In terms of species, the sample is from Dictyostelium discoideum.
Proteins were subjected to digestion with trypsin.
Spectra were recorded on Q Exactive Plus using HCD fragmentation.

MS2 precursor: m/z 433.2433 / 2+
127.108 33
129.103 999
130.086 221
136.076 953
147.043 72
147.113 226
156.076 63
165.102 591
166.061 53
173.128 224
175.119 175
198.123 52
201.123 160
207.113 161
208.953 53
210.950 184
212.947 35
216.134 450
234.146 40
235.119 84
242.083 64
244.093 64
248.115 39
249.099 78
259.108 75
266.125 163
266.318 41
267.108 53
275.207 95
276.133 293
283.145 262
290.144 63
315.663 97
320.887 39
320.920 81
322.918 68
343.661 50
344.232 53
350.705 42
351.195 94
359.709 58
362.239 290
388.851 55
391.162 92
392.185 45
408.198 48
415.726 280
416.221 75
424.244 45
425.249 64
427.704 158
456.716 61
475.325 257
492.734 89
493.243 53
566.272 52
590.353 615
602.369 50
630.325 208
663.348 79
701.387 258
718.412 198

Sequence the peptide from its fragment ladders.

The precursor at m/z 433.2433 with charge 2+ has a neutral mass of 864.472 Da.

y ladder from the C-terminus, baseline water + proton = 19.018:
y1 147.113: +128.095 = K
y2 275.207: +128.094 = K
y3 362.239: +87.032 = S
y4 475.325: +113.086 = L/I
y5 590.353: +115.028 = D
y6 718.412: +128.059 = Q
Beyond the last y ion, up to the whole peptide (MH+): 147.07 = F

b series, reading in from the N-terminus, initial value a proton (1.007):
b2 276.133: +275.126 = possibly F + Q, or K + M(+15.99)
b3 391.162: +115.029 = D

The matched peptide is FQDISKK, calculated mass 864.471 Da. The mass differences alone cannot distinguish L from I.

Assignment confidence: 99%
Fragment matches: 147.113 (y1 +K) | 275.207 (y2 +K) | 362.239 (y3 +S) | 475.325 (y4 +I) | 590.353 (y5 +D) | 718.412 (y6 +Q) | 359.709 (y6^2+) | 276.133 (b2 +FQ) | 391.162 (b3 +D) | 129.103 (y1-H2O) | 130.086 (y1-NH3) | 344.232 (y3-H2O) | 701.387 (y6-NH3) | 350.705 (y6-H2O^2+) | 351.195 (y6-NH3^2+) | 259.108 (b2-NH3) | 424.244 (parent-H2O^2+)